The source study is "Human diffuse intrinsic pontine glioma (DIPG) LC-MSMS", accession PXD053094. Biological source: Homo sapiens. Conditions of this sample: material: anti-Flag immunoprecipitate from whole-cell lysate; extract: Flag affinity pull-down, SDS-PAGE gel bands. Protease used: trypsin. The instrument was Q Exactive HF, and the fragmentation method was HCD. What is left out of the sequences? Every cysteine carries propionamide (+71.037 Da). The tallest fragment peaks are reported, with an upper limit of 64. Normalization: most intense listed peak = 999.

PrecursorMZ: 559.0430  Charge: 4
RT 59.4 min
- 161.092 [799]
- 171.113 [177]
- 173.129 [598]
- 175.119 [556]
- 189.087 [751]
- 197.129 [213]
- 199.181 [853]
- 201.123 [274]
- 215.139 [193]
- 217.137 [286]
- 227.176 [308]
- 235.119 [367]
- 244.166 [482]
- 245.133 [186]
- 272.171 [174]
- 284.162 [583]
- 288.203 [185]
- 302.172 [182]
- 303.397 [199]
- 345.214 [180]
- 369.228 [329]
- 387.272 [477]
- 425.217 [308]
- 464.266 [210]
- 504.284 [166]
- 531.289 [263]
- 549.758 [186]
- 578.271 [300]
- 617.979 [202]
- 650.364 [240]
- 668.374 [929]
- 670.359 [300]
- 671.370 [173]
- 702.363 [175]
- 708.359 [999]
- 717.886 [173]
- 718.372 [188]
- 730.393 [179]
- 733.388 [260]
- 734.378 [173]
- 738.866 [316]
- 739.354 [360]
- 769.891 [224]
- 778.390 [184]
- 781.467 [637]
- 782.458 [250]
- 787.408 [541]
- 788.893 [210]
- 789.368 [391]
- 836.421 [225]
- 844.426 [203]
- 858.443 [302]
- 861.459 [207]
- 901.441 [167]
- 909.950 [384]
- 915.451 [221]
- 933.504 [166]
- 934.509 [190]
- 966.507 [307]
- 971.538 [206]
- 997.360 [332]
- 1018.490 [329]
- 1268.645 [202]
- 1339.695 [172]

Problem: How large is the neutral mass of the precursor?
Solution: Subtract 1.00728 from the m/z and multiply the result by 4: 2232.143 Da.

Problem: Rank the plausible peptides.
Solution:
1. TSLIMNPHASTNGQLSVHTPK: confident

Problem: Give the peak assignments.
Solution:
* 161.092 = a2+
* 189.087 = b2+
* 244.166 = y2+
* 284.162 = b3-H2O+
* 302.172 = b3+
* 345.214 = y3+
* 425.217 = int SVHT
* 464.266 = y4-H2O+
* 650.364 = y6-H2O+
* 668.374 = y6+
* 670.359 = y13++
* 781.467 = y7+
* 787.408 = y15++
* 844.426 = y16++
* 901.441 = y17-NH3++
* 909.950 = y17++
* 1339.695 = y13+

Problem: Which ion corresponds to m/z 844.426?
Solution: What appears at m/z 844.426 is y16++, namely the last 16 residues (NPHASTNGQLSVHTPK), charge 2+.

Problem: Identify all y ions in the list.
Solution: y2, y3, y6, y7, y13, y15, y16 and y17.

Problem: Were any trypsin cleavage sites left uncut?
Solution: Zero.